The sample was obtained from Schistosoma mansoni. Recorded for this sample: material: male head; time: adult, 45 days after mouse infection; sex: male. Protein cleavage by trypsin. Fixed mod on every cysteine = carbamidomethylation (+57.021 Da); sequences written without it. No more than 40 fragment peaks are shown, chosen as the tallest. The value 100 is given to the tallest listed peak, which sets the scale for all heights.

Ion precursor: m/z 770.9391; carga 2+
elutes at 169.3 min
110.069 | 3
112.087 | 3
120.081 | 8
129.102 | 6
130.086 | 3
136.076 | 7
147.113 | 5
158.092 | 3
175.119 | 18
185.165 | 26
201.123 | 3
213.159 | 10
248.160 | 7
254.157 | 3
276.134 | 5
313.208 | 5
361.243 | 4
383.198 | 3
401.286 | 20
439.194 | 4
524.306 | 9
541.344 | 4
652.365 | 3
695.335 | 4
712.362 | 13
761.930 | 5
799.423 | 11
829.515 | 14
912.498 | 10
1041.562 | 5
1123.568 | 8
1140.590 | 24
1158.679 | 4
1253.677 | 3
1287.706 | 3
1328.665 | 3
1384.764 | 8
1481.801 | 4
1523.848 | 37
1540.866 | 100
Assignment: RPETLDSLLDLLR 99%
Formula: C67H117N19O22
Error: +1.0 ppm
Cleavages seen: 7 of 12
From protein: Amino acid transporter (A0A3Q0KCR1)
Taxon: Schistosoma mansoni
Observed mass: 1539.864 Da
Explained peaks:
112.087,immonium R-NH3
158.092,y1-NH3
175.119,y1
254.157,b2
383.198,b3
401.286,y3
695.335,b6-NH3
712.362,b6
761.930,prec-H2O²⁺
829.515,y7
1123.568,b10-NH3
1140.590,b10
1158.679,y10
1253.677,b11
1287.706,y11
1384.764,y12
1540.866,prec
Apparently also in the isolation window: VLGTEELFQYLTK (2+), giving y1 147.113, b2 213.159, y2 248.160, y3 361.243, y4 524.306, y5 652.365, y8 1041.562, y11 1328.665